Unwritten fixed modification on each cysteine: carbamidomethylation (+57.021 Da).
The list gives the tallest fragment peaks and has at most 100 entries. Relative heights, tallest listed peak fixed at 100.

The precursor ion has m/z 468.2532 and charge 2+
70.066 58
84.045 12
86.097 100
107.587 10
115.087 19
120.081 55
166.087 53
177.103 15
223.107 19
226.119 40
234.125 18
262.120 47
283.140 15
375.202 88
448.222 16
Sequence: NFLIPQGF
Conf.: almost certain, 99%
Not ruled out: n/a
Modified residues: none
Chemical formula: C46H66N10O11
Mass error: +0.6 ppm
Share of listed intensity explained: 92%
Protein match: 50S ribosomal protein L9 (rplI, A0ACD4B6M7)
Position in protein: 29-36
Precursor neutral mass: 934.492 Da
Cleavage: one end was not made by the enzyme
Residues whose order the peaks leave open: N1-F2, P5-Q6
Identified fragments: 70.066 is immonium P; 84.045 is immonium Q-NH3; 86.097 is immonium L/I; 120.081 is immonium F; 166.087 is y1; 223.107 is y2; 226.119 is internal-PQ; 234.125 is a2; 262.120 is b2; 283.140 is internal-PQG; 375.202 is b3; 448.222 is y4

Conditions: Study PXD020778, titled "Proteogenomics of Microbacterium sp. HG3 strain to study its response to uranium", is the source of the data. The sample is from Microbacterium sp. Proteins were cut into peptides with trypsin. Instrument used: Q Exactive HF.